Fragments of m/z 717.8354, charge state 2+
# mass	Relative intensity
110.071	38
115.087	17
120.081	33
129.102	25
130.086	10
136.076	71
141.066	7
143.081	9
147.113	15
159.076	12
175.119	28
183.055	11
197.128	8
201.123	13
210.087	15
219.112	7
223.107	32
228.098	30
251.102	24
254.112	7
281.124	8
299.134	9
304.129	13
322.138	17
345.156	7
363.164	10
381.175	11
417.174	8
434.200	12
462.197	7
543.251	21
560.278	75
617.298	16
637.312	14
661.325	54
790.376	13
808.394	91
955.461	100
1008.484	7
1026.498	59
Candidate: GTSYAFFTPSNSR
Reliability: 99%
Calculated monoisotopic mass: 1433.6575 Da; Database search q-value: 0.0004; Order taken from the database: G1-T2, S3-Y4, P9-S12
Fragment ions:
175.119,y1
560.278,y5
661.325,y6
808.394,y7
955.461,y8
1026.498,y9
159.076,b2
543.251,y5-NH3
790.376,y7-H2O
1008.484,y9-H2O
141.066,b2-H2O
228.098,b3-H2O
462.197,b5-H2O
219.112,internal-AF
223.107,internal-SY-CO
251.102,internal-SY
281.124,internal-PSN-H2O
299.134,internal-PSN
304.129,internal-SYA-H2O
322.138,internal-SYA
120.081,imm(F)
136.076,imm(Y)

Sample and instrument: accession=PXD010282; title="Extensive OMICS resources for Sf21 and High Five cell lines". The study covers Spodoptera frugiperda and Trichoplusia ni. Conditions of this sample: strain: Sf21; material: cells; extract: tryptic peptides, high pH reversed-phase prefractionated; method: MaxQuant Andromeda peak list, HCD FTMS. Enzyme used for proteolysis: trypsin. Peaks come from MaxQuant's processed lists, in which most multiply charged fragments are given as 1+.